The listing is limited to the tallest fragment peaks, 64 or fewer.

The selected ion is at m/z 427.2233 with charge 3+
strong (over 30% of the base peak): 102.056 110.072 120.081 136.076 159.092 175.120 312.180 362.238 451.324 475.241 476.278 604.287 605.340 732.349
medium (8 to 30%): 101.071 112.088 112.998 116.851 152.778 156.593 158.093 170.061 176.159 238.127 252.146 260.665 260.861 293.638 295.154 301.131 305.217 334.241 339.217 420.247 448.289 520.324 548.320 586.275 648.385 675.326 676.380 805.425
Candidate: (tmtpro)-GWGAEYHR
Estimated confidence: 0.99
Could also be: nothing close
Modified residues: a TMTpro tag on the N-terminus
Mass error: +3.9 ppm
Share of listed intensity explained: 80%
Cleavages seen: 7 of 7
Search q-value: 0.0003
Neutral mass: 1278.648 Da
Residues whose order the peaks leave open: none
Ion assignments: [(102.056, "E immonium"), (110.072, "H immonium"), (112.088, "R-NH3 immonium"), (136.076, "Y immonium"), (156.593, "y2²⁺"), (158.093, "y1-NH3"), (159.092, "W immonium"), (175.120, "y1"), (238.127, "y3²⁺"), (293.638, "y4-H2O²⁺"), (295.154, "y2-NH3"), (301.131, "int YH"), (305.217, "tag ion"), (312.180, "y2"), (334.241, "a1"), (362.238, "b1"), (475.241, "y3"), (520.324, "a2"), (548.320, "b2"), (586.275, "y4-H2O"), (604.287, "y4"), (605.340, "b3"), (648.385, "a4"), (675.326, "y5"), (676.380, "b4"), (732.349, "y6"), (805.425, "b5")]

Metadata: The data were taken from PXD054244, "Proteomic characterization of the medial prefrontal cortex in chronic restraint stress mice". Taxon: Mus musculus. Conditions of this sample: material: medial prefrontal cortex. Proteolysis: trypsin. For these measurements the instrument was Orbitrap Fusion Lumos.